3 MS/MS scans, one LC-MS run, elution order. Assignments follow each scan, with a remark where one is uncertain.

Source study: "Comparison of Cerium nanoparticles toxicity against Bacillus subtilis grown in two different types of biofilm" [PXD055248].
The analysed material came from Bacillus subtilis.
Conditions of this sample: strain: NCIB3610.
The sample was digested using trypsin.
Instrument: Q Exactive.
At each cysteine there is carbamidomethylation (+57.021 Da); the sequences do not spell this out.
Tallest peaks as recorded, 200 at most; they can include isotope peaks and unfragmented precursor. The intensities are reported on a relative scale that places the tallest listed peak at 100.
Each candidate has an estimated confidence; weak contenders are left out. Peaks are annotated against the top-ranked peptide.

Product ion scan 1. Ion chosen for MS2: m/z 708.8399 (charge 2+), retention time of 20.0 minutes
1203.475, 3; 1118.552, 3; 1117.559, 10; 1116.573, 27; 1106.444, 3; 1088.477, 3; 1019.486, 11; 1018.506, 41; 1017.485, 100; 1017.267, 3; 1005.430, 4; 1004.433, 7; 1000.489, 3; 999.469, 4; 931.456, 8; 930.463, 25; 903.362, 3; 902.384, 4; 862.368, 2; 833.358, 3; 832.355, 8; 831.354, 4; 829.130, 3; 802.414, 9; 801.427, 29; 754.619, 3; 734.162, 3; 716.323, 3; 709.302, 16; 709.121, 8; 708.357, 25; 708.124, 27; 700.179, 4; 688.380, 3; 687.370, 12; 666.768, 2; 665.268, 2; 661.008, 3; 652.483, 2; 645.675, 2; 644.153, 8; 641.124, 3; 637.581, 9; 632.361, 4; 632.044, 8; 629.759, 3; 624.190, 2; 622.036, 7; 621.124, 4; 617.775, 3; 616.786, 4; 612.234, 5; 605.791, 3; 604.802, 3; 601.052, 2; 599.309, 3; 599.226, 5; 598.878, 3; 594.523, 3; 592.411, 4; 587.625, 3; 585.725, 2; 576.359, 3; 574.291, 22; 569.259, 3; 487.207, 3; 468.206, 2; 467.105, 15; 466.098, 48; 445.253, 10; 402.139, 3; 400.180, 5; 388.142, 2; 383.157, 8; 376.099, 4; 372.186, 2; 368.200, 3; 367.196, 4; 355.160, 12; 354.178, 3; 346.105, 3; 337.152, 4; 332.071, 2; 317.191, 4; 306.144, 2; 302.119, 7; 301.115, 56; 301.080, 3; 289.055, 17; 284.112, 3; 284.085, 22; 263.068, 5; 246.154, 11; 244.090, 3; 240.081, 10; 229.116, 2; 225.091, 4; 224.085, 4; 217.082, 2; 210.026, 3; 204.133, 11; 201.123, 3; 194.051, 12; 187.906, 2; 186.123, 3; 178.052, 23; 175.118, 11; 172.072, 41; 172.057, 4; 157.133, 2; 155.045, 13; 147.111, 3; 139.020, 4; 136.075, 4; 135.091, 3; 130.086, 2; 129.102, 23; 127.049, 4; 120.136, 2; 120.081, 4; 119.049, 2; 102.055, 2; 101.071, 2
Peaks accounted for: no assignments
Possible sequences: no confident match

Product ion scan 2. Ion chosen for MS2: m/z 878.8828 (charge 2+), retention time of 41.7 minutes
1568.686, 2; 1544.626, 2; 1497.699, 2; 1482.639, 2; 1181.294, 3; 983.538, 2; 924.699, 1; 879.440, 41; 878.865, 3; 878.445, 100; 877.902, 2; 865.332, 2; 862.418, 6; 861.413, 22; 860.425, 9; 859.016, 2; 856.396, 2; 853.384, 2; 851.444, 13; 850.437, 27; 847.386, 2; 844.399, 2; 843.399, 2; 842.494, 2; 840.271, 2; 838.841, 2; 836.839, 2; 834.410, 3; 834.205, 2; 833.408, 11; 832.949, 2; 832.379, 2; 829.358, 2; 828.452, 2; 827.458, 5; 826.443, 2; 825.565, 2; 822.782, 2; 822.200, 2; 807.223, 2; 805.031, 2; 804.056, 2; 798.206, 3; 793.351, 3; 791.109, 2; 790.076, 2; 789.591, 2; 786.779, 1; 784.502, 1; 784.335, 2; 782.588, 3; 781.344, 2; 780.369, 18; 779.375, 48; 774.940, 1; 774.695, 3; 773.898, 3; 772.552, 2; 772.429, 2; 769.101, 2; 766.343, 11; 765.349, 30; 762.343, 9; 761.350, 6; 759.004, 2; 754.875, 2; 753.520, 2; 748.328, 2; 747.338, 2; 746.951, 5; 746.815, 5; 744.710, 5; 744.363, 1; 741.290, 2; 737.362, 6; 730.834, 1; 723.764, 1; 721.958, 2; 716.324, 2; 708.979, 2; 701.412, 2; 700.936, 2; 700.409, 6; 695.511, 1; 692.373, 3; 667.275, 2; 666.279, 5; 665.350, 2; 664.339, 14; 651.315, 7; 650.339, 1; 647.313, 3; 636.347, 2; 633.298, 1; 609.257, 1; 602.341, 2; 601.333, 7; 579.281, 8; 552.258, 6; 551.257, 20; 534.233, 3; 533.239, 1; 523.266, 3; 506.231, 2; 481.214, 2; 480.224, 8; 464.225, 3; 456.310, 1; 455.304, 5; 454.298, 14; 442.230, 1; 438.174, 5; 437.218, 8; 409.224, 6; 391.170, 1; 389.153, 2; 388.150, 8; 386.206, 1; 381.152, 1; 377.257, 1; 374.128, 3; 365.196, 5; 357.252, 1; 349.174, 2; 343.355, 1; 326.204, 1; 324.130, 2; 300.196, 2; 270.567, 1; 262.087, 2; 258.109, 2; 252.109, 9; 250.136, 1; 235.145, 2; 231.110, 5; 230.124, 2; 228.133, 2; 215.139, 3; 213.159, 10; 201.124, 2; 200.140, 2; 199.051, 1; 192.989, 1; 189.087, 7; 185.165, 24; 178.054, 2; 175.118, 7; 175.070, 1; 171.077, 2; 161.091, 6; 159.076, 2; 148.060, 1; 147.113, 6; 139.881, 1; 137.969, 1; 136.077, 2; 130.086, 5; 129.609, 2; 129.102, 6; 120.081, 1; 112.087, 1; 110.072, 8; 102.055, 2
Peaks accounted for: no assignments
Possible sequences: no peptide assigned

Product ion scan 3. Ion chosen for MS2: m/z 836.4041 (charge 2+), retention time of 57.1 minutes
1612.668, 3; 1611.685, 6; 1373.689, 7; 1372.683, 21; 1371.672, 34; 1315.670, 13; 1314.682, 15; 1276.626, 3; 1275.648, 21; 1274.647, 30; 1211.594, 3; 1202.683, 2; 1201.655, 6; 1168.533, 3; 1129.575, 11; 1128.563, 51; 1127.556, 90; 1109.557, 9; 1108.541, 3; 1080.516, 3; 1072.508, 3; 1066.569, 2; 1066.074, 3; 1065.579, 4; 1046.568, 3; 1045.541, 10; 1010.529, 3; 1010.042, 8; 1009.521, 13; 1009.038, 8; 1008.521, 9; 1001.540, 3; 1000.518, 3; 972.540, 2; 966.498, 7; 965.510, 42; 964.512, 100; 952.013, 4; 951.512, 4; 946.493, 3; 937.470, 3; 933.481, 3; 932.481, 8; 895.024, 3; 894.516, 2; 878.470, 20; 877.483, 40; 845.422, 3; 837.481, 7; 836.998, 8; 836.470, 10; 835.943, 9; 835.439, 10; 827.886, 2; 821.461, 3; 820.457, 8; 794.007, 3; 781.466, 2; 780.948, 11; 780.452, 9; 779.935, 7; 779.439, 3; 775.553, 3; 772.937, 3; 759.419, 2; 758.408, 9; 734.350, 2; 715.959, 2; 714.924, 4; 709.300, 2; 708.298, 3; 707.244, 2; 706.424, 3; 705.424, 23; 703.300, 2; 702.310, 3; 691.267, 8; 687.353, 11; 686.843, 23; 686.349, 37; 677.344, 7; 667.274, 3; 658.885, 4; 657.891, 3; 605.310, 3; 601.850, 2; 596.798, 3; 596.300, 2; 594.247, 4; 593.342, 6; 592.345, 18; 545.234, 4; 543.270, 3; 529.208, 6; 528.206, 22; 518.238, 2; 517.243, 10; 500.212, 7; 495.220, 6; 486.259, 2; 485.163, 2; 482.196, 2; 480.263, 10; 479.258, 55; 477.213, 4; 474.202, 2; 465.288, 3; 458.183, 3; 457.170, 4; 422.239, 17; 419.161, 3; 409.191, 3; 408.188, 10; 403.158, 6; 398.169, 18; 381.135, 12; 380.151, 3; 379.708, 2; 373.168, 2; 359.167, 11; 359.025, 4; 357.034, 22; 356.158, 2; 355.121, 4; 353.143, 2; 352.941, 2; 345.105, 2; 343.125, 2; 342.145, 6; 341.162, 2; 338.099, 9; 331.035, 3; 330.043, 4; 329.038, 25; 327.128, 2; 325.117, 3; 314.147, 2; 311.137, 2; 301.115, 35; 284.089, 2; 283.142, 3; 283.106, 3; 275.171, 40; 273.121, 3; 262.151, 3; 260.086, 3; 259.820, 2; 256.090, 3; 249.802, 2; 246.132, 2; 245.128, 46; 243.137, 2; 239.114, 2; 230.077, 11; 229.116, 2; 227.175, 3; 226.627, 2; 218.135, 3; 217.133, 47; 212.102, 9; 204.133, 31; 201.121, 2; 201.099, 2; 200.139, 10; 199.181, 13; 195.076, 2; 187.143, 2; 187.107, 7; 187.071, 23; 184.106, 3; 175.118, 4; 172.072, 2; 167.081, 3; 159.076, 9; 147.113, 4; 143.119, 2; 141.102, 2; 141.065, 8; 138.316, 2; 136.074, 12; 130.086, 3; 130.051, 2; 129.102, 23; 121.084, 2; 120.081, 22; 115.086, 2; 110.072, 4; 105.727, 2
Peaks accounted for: no assignments
Possible sequences: no confident match